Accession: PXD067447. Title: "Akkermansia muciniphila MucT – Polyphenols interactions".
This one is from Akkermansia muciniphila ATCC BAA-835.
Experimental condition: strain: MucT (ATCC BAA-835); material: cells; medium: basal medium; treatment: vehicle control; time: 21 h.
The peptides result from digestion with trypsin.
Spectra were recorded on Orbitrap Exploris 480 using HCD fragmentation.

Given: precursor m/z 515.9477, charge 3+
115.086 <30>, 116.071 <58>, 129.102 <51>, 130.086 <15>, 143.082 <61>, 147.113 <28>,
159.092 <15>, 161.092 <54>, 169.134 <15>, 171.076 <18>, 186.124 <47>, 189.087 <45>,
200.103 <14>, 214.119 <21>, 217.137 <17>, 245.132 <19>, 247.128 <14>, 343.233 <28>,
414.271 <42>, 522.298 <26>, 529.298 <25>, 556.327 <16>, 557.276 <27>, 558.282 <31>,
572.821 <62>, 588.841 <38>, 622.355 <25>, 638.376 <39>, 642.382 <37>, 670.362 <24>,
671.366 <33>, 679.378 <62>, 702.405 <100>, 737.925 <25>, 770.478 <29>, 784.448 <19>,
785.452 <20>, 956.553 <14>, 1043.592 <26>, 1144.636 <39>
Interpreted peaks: {"147.11": "y1 +K", "343.23": "y3 +PV", "414.27": "y4 +A", "529.30": "y5 +D", "642.38": "y6 +L", "770.48": "y7 +K", "956.55": "y8 +W", "1043.59": "y9 +S", "522.30": "y9++", "1144.64": "y10 +T", "572.82": "y10++", "622.36": "y11++ +V", "679.38": "y12++ +N", "189.09": "b2 +ST", "129.10": "y1-H2O", "130.09": "y1-NH3", "171.08": "b2-H2O", "161.09": "a2", "186.12": "internal NV-CO", "214.12": "internal NV", "159.09": "immonium W"}
Top candidate: STNVTSWKLDAPVK
Confidence: almost certain, 99%
Next best: none
Precursor error: +0.9 ppm | Source protein: Serine/threonine protein kinase (Amuc_0196, B2UM91) | Position in protein: 495-508 | Taxon: Akkermansia muciniphila | Measured neutral mass: 1544.821 Da